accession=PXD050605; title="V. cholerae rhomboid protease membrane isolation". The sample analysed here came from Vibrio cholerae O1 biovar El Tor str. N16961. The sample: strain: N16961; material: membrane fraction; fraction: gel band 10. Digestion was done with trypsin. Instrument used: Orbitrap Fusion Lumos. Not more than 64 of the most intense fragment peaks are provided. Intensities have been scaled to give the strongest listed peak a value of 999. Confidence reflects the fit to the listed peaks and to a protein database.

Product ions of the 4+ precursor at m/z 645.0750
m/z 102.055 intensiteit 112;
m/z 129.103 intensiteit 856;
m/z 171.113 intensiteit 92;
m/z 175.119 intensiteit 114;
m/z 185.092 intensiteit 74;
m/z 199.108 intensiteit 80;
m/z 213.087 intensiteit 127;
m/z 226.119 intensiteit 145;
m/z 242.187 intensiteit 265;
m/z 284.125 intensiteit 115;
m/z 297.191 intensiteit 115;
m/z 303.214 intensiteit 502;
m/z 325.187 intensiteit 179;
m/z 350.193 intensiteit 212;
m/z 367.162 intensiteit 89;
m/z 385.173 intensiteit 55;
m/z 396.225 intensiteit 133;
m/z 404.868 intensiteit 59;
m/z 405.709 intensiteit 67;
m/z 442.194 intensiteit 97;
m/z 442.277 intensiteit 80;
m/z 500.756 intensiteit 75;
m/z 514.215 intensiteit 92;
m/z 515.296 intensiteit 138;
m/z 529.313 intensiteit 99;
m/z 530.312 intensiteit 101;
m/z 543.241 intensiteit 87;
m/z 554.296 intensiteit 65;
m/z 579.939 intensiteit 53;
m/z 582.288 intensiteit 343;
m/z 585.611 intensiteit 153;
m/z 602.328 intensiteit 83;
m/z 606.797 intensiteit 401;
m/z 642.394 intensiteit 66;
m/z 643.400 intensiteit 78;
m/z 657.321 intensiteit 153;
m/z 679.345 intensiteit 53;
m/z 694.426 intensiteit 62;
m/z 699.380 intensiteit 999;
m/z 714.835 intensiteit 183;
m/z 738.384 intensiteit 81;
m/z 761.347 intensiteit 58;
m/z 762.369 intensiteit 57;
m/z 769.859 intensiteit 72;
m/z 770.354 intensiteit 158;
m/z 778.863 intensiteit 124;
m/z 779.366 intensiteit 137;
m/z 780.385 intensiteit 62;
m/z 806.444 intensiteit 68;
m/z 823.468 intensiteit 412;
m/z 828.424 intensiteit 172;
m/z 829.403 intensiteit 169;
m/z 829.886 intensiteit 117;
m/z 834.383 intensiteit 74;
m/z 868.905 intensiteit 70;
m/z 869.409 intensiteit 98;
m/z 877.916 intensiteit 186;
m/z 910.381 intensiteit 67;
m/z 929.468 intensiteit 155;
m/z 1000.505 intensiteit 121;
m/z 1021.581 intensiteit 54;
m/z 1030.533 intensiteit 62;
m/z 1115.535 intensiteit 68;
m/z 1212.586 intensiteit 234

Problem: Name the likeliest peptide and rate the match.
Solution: LKPGAVAGEPTQDTPDATEPSPDKR [98%]

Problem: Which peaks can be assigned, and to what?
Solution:
175.119  y1
303.214  y2
515.296  y4
602.328  y5
699.380  y6
350.193  y6++
828.424  y7
929.468  y8
1000.505  y9
500.756  y9++
1115.535  y10
1212.586  y11
606.797  y11++
404.868  y11+++
657.321  y12++
714.835  y13++
778.863  y14++
877.916  y16++
585.611  y16+++
779.366  y23+++
242.187  b2
694.426  b8
823.468  b9
405.709  y7-H2O++
769.859  y14-H2O++
770.354  y14-NH3++
868.905  y16-H2O++
869.409  y16-NH3++
806.444  b9-NH3
780.385  b16-H2O++
171.113  int. AV
185.092  int. PS
199.108  int. PT
213.087  int. PD
226.119  int. PGA
284.125  int. GEP
325.187  int. PGAV
385.173  int. GEPT
396.225  int. PGAVA
442.194  int. PTQD
514.215  int. PDATE
543.241  int. PTQDT
102.055  imm. E

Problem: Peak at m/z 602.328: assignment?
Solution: It is y5 at m/z 602.328: the last 5 residues (SPDKR), charge 1+.

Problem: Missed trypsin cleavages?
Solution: 1 missed: after K24.

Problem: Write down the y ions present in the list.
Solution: y1, y2, y4, y5, y6, y7, y8, y9, y10, y11, y12, y13, y14, y16 and y23.